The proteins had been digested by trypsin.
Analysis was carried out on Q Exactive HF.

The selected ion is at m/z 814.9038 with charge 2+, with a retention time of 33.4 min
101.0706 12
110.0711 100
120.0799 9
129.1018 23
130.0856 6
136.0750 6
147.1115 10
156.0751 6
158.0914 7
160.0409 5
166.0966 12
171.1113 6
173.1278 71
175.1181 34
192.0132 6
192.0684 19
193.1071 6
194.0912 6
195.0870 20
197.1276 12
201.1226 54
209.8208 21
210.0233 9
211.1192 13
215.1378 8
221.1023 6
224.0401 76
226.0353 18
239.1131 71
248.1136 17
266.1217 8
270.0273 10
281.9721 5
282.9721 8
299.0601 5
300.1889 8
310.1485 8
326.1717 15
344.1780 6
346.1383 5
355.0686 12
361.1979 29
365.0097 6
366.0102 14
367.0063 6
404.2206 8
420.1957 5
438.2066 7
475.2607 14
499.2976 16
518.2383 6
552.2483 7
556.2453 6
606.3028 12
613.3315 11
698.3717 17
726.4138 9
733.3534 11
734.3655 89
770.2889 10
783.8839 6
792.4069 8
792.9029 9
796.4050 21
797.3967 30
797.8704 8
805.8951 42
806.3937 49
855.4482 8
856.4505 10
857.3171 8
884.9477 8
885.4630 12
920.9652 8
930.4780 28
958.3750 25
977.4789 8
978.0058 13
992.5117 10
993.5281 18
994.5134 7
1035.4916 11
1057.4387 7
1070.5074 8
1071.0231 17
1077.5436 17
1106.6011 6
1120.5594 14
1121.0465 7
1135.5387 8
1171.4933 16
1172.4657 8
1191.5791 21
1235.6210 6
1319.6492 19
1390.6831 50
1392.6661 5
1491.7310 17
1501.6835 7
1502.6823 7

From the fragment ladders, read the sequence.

The neutral mass is 1627.793 Da for the 2+ precursor at m/z 814.9038.

y series read C-terminus first; origin at water plus a proton (19.018):
y1 175.1181: +156.1003 = R
y 404.2206: +229.1025 = a gap that could be Q + T
y 475.2607: +71.0401 = A
y 606.3028: +131.0421 = M
y 930.4780: +324.1752 = a gap that this step does not resolve
y 1077.5436: +147.0656 = F
y 1191.5791: +114.0355 = N
y 1319.6492: +128.0701 = Q
y 1390.6831: +71.0339 = A
y 1491.7310: +101.0479 = T
Remainder from the last y ion to MH+: 137.07 = H

b ladder from the N-terminus, baseline proton = 1.007:
b2 239.1131: +238.1058 = a gap that could be H + T
b3 310.1485: +71.0354 = A
b4 438.2066: +128.0581 = Q
b5 552.2483: +114.0417 = N

Together the steps give HTAQNF{324.1752}MA{229.1025}R, with each open stretch written as its mass.

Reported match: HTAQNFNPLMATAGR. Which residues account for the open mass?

- NPL: calculated 324.180, observed 324.1752
- TAG: calculated 229.106, observed 229.1025
Calculated mass 1627.789 Da; observed 1627.793 Da.

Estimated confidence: 99%
Fragment assignments: 101.0706 (Imm-Q); 110.0711 (Imm-H); 120.0799 (Imm-F); 158.0914 (y(1)-NH3); 175.1181 (y(1)); 211.1192 (a(2)); 221.1023 (b(2)-H2O); 239.1131 (b(2)); 310.1485 (b(3)); 404.2206 (y(4)); 420.1957 (b(4)-H2O); 438.2066 (b(4)); 475.2607 (y(5)); 552.2483 (b(5)); 606.3028 (y(6)); 805.8951 (precursor-H2O++); 806.3937 (precursor-NH3++); 930.4780 (y(9)); 1077.5436 (y(10)); 1191.5791 (y(11)); 1319.6492 (y(12)); 1390.6831 (y(13)); 1491.7310 (y(14))